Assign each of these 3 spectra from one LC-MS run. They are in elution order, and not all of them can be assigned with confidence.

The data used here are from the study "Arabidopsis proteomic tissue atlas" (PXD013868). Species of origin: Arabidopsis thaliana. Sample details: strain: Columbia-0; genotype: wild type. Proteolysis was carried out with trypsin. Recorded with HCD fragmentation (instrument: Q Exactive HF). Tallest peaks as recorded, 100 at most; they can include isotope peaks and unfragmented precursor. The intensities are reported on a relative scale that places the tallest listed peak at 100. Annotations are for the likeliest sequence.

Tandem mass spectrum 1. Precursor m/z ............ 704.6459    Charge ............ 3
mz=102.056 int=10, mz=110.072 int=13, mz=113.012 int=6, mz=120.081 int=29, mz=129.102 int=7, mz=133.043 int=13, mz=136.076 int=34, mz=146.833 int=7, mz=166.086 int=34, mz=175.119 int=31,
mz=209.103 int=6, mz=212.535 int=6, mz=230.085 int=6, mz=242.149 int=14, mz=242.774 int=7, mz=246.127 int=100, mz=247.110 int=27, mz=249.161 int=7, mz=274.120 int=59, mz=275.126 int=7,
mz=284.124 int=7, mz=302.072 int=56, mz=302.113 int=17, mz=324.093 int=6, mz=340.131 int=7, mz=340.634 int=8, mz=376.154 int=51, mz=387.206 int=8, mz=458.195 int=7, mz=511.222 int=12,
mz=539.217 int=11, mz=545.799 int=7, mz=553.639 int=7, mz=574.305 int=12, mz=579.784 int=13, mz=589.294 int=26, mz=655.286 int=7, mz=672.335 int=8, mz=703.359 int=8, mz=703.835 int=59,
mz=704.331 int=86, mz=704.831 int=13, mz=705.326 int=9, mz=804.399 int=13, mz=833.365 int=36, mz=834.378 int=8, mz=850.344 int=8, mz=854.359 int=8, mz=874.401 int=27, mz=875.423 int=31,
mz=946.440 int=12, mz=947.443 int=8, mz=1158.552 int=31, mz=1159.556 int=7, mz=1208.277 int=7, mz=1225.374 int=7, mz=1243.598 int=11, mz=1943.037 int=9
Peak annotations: 102.056 immonium E, 110.072 immonium H, 133.043 a1, 136.076 immonium Y, 175.119 y1, 242.149 int. IQ, 246.127 a2, 274.120 b2, 275.126 b2 13C, 284.124 int. PGE, 387.206 b3, 574.305 y4, 579.784 y10++, 804.399 y6, 854.359 y14-NH3++, 875.423 y7, 1158.552 y10, 1159.556 y10 13C
Peptide call: C[Carbamidomethyl]IIQYDC[Carbamidomethyl]PGEATEYVHR selected as M+1, 0.75 / C[Carbamidomethyl]IIQ[Deamidated]YDC[Carbamidomethyl]PGEATEYVHR, 0.15

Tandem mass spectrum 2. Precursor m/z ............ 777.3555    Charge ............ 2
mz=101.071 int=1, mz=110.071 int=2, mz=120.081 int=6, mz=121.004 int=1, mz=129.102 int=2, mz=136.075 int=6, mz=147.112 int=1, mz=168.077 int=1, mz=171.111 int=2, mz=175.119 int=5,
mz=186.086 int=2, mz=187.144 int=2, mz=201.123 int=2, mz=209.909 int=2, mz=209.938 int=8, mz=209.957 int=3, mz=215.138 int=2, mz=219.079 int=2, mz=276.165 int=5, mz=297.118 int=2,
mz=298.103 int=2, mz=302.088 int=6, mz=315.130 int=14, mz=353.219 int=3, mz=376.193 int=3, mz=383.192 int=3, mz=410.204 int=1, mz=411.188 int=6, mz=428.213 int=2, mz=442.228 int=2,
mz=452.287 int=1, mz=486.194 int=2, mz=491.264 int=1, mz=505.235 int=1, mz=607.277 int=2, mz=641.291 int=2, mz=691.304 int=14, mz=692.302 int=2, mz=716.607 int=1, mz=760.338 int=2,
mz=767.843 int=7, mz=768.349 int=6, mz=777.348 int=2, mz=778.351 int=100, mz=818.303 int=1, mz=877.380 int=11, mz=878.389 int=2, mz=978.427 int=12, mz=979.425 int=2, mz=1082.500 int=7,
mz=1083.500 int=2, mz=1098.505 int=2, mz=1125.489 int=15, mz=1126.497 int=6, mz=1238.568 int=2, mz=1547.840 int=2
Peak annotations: 101.071 a1, 120.081 immonium F, 168.077 b2-H2O, 175.119 y1, 186.086 b2, 297.118 b3-H2O, 298.103 b3-NH3, 315.130 b3, 376.193 y4, 410.204 b4-H2O, 411.188 b4-NH3, 428.213 b4, 505.235 y5, 691.304 y7, 692.302 y7 13C, 767.843 precursor-H2O++, 768.349 precursor-H2O++ 13C, 877.380 y8, 878.389 y8 13C, 978.427 y9, 979.425 y9 13C, 1125.489 y10, 1126.497 y10 13C, 1238.568 y11
Peptide call: QGEIFTWGEESGGR selected as M+1, 0.99
Molecular formula: C67H97N19O24 | Cleavages seen: 9 of 13 | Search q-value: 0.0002

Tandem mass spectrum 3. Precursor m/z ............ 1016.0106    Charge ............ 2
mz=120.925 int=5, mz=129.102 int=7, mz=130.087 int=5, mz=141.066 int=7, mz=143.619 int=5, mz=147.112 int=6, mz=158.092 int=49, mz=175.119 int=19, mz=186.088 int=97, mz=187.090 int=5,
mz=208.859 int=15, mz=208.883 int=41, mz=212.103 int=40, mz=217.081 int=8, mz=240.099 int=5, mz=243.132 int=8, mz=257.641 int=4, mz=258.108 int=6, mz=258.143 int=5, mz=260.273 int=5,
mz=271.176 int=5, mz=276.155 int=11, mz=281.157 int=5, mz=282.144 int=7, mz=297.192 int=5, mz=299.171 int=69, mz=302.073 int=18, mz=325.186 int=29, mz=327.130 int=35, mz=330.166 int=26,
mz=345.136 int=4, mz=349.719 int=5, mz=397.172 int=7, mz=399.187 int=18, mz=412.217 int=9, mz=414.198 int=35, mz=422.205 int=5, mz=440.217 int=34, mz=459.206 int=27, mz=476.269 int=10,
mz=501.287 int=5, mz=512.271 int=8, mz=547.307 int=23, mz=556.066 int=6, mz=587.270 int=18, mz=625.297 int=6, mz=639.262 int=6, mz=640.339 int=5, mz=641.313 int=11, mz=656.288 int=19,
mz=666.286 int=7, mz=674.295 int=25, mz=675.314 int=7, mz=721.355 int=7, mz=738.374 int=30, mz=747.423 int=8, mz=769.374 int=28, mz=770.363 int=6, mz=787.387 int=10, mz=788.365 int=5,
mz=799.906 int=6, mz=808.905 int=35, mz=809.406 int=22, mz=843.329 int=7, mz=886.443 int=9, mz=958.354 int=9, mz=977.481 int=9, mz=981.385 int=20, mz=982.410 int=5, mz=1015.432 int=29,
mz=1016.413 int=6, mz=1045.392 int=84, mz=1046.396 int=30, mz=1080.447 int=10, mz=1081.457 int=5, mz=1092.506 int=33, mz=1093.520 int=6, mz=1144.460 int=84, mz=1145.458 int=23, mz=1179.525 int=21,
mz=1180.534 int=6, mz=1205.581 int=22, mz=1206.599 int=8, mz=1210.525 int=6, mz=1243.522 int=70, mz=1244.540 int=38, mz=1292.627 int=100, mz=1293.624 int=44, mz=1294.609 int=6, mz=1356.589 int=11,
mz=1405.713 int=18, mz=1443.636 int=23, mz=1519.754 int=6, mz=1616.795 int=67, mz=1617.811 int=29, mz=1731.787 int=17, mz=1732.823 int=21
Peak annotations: 129.102 y1-H2O, 130.087 y1-NH3, 147.112 y1, 158.092 a2, 186.088 b2, 187.090 b2 13C, 212.103 int. PN, 217.081 int. DT, 243.132 int. IE, 258.143 y2-H2O, 271.176 a3, 276.155 y2, 281.157 b3-H2O, 282.144 b3-NH3, 299.171 b3, 325.186 int. PNI, 327.130 int. DPN, 330.166 int. SIE, 397.172 b4-NH3, 412.217 int. PNIS, 414.198 b4, 476.269 y4, 547.307 y5, 625.297 b6, 721.355 b7-NH3, 738.374 b7, 747.423 y7, 799.906 y15-H2O++, 808.905 y15++, 809.406 y15++ 13C, 977.481 y9, 1092.506 y10, 1205.581 y11, 1292.627 y12, 1293.624 y12 13C, 1405.713 y13, 1519.754 y14, 1616.795 y15, 1617.811 y15 13C
Peptide call: NAIDPNISLDDDTVASIEK selected as M+1, 0.90
Molecular formula: C85H140N22O35 | Cleavages seen: 14 of 18 | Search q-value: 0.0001